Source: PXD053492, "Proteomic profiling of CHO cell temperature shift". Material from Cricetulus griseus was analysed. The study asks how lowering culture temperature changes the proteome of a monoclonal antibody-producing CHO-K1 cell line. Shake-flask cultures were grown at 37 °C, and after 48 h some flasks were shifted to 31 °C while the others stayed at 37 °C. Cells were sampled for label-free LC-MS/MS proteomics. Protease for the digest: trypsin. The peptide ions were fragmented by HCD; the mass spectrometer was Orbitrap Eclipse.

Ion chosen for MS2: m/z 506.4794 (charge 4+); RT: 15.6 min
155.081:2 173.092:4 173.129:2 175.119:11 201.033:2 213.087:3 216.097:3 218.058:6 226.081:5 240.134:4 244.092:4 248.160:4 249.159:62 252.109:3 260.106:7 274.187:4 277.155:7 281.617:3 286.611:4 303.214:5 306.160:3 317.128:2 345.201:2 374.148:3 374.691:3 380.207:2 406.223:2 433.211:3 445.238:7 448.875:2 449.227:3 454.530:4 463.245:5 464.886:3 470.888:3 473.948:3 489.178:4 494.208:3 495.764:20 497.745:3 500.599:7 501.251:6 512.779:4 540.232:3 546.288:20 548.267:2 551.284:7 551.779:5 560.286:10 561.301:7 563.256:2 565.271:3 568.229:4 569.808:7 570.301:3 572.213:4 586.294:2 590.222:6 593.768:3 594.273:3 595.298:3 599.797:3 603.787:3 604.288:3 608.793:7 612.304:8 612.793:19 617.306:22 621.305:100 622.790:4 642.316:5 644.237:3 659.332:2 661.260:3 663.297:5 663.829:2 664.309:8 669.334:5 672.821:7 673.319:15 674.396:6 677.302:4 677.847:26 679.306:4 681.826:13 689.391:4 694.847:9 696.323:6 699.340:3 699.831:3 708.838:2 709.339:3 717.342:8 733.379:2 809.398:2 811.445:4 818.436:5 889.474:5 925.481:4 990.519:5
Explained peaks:
175.119,y(1)
260.106,b(2)
303.214,y(2)
345.201,y(5)^2+
374.148,b(3)
445.238,y(7)^2+
489.178,b(4)
495.764,y(8)^2+
551.284,y(9)-18^2+
560.286,y(9)^2+
561.301,y(4)
572.213,b(5)-18
590.222,b(5)
608.793,y(10)-17^2+
617.306,y(10)^2+
644.237,b(6)-17
661.260,b(6)
672.821,y(11)-18^2+
673.319,y(11)-17^2+
681.826,y(11)^2+
689.391,y(5)
708.838,y(12)-17^2+
709.339,y(12)-17^2+ iso1
717.342,y(12)^2+
818.436,y(6)
889.474,y(7)
990.519,y(8)
Interpretation: MQNDTAENETAEKEEKR
Posterior probability: 99%
PTMs: none
Molecular formula: C79H131N25O35S
Error: -3.7 ppm
Cleavages seen: 14 of 16
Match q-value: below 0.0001
Neutral mass: 2021.888 Da